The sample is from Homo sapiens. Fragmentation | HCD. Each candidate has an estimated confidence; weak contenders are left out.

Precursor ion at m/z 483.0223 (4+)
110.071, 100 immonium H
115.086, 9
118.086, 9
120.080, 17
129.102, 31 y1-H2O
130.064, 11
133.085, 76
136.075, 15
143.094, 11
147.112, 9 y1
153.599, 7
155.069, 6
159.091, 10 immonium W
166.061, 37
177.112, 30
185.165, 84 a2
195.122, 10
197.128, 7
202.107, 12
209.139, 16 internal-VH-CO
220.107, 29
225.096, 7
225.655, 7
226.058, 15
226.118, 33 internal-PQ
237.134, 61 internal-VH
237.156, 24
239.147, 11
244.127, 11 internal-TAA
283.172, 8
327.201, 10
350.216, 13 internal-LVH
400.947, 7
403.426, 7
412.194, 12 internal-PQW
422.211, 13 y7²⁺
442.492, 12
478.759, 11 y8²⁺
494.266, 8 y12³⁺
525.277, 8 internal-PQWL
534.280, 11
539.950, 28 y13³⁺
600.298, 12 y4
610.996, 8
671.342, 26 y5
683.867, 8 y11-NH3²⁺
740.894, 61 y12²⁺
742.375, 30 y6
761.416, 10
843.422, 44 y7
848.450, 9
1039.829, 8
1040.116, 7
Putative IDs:
1. VLVHPQWLLTAAHC(+57.02)RK 0.99
Modified residues: carbamidomethylation on C14
Error: +1.8 ppm
Share of listed intensity explained: 58%
Cleavages seen: 8 of 15
Precursor neutral mass: 1928.060 Da
Order taken from the database: V1-V3, P5-L8, H13-R15